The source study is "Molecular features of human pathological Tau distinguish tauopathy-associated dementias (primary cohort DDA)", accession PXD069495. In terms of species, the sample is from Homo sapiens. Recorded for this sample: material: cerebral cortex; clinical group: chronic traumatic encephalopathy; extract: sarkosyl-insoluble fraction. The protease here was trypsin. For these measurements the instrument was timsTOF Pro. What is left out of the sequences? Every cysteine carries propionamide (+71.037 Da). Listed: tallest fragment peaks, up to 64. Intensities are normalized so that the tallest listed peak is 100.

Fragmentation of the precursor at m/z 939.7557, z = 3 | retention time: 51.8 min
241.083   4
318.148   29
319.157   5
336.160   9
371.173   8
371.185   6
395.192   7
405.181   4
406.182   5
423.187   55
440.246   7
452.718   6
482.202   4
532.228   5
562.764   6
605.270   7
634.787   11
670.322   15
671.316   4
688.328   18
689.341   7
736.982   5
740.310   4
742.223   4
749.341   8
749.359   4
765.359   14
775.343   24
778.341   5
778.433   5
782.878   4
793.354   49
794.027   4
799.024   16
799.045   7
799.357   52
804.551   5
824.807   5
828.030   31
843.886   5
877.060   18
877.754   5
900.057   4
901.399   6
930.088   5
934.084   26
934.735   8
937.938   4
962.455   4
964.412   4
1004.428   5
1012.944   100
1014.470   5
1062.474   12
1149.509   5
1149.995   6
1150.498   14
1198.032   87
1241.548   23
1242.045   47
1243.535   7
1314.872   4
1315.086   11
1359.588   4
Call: TSFSPCVPQCQTQGSYGSFTEQHR
ID confidence: firm
Mods: only the fixed ones | Molecular formula: C119H177N35O41S2 | Calculated monoisotopic mass: 2816.2283 Da | Precursor mass error: +6.0 ppm | Share of listed intensity explained: 69% | Cleavages seen: 12 of 23 | From protein: Keratinocyte proline-rich protein (KPRP, Q5T749) | Taxon: Homo sapiens | Observed mass: 2816.245 Da | Order taken from the database: T1-S2, Q9-Q11, T12-Q13, G14-S15, Y16-G17, S18-F19, T20-R24
Matched peaks: y5 670.32, y7^2 452.72, y9^2 562.76, y11^2 634.79, y13^2 749.34, y16^2 964.41, y17^2 1012.94, y18^2 1062.47, y19^2 1149.51, y20^2 1198.03, y21^2 1241.55, y21^3 828.03, y22^2 1315.09, y22^3 877.06, b3 336.16, b4 423.19, b7 793.35, y17-NH3^2 1004.43, b3-H2O 318.15, b4-H2O 405.18, b7-H2O 775.34, a4 395.19, a7 765.36, precursor-NH3^3 934.08, internal-PCV 371.17, y21^2+i 1242.05